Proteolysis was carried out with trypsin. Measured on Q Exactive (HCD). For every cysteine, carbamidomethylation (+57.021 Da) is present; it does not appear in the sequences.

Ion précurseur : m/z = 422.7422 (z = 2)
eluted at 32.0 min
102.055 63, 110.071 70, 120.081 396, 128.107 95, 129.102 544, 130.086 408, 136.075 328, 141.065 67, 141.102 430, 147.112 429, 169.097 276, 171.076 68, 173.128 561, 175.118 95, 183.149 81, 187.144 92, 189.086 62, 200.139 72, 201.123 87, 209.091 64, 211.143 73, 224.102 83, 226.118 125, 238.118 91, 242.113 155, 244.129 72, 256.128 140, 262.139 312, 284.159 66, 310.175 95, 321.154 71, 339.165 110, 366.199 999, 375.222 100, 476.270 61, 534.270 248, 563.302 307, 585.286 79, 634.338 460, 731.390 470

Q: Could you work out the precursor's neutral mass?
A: Computed: 843.470 Da. Method: (m/z − 1.00728) × 2.

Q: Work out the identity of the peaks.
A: 129.102 = y1-H2O+, 130.086 = y1-NH3+, 141.102 = int(PA-CO), 147.112 = y1+, 169.097 = int(PA), 171.076 = int(ST-H2O), 183.149 = a2+, 189.086 = int(ST), 211.143 = b2+, 238.118 = int(PAS-H2O), 244.129 = y2-H2O+, 256.128 = int(PAS), 262.139 = y2+, 366.199 = y7++, 375.222 = y3+, 476.270 = y4+, 563.302 = y5+, 585.286 = int(PASTLD), 634.338 = y6+, 731.390 = y7+

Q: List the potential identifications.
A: IPASTLDK
Conf.: near certain

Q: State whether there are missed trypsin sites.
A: Missed sites: 0.